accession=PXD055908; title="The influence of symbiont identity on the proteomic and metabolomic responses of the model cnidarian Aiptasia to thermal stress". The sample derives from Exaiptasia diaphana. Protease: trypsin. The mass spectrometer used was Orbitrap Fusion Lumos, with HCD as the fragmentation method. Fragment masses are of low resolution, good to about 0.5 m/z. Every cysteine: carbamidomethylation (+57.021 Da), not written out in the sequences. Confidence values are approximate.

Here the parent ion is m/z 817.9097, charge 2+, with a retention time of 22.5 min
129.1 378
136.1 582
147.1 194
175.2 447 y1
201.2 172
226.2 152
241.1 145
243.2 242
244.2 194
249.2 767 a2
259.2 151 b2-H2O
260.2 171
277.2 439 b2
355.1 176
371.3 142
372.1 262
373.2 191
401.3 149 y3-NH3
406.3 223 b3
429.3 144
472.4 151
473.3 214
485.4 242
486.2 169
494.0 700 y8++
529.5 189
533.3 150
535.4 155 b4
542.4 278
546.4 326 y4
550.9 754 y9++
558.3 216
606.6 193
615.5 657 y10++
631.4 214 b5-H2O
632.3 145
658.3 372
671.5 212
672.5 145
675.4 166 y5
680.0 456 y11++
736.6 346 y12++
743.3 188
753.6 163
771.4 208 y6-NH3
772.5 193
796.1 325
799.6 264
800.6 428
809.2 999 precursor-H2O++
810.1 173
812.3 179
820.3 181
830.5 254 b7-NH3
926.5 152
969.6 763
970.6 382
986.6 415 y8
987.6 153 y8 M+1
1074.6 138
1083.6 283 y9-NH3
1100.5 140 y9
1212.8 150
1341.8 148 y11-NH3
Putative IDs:
  YLEENPTIEQSRR - confident
PTMs: none; Chemical formula: C69H111N21O25; Mass error: -0.7 ppm; Cleavages seen: 8 of 12; Observed mass: 1633.805 Da; Order taken from the database: P6-I8, Q10-R12